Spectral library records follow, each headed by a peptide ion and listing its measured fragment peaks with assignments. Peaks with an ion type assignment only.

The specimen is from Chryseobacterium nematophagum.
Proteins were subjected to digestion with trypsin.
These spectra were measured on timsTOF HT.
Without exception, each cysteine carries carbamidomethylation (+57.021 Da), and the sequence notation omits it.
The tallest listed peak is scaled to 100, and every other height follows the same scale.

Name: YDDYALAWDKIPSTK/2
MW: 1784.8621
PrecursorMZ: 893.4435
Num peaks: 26
350.137 6 int(DYA)
394.126 23 b_3
414.236 9 y_4-H2O
432.248 100 y_4
557.193 10 b_4
600.228 22 a_5
628.224 29 b_5
673.422 18 y_6
688.373 6 y_12-NH3++
696.888 13 y_12++
713.318 13 a_6
741.307 26 b_6
754.399 16 y_13++
788.445 20 y_7
811.886 5 b_14-NH3++
812.347 24 b_7
956.519 5 y_8-H2O
974.535 48 y_8
998.432 9 b_8
1045.567 62 y_9
1158.656 26 y_10
1229.690 17 y_11
1354.625 26 b_11
1392.762 30 y_12
1507.768 17 y_13
1622.815 13 y_14
Certainty: 99%

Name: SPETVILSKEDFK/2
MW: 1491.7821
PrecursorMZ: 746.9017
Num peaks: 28
294.180 4 y_2
296.125 2 b_3-H2O
314.137 2 b_3
397.170 7 b_4-H2O
409.213 2 y_3
415.185 9 b_4
490.281 1 y_8++
496.239 6 b_5-H2O
514.248 7 b_5
538.249 3 y_4
609.330 3 b_6-H2O
627.335 9 b_6
654.853 3 y_11++
666.348 6 y_5
694.875 2 y_12-NH3++
703.389 4 y_12++
722.416 2 b_7-H2O
737.889 3 prec-H2O++
740.419 2 b_7
753.376 16 y_6
848.465 2 y_7-H2O
866.462 21 y_7
979.545 21 y_8
1078.619 10 y_9
1179.661 5 y_10
1199.617 2 b_11
1308.713 4 y_11
1492.793 100 prec
Certainty: 99%